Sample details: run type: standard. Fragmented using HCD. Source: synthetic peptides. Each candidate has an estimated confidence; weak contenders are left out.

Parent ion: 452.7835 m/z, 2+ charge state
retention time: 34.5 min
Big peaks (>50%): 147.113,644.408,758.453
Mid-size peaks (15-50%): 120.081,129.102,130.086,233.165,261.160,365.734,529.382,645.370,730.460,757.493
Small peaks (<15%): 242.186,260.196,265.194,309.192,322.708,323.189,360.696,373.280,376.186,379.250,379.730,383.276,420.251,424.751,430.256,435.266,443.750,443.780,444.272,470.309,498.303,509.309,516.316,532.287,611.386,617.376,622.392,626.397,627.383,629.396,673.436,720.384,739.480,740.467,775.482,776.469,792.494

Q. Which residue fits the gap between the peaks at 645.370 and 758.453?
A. Observed difference: 113.083. Matching residue: leucine or isoleucine (L/I). Residue mass: 113.084.

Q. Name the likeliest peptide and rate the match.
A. FLDRLIK
Reliability: 99%

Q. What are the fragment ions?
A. 147.113: y1, 260.196: y2, 373.280: y3, 529.382: y4, 265.194: y4++, 644.408: y5, 322.708: y5++, 757.493: y6, 379.250: y6++, 261.160: b2, 376.186: b3, 532.287: b4, 645.370: b5, 323.189: b5++, 758.453: b6, 379.730: b6++, 129.102: y1-H2O, 130.086: y1-NH3, 242.186: y2-H2O, 626.397: y5-H2O, 627.383: y5-NH3, 739.480: y6-H2O, 740.467: y6-NH3, 233.165: a2, 617.376: a5, 730.460: a6, 443.780: precursor-H2O++, 444.272: precursor-NH3++, 383.276: internal-RLI, 498.303: internal-LDRL, 120.081: F immonium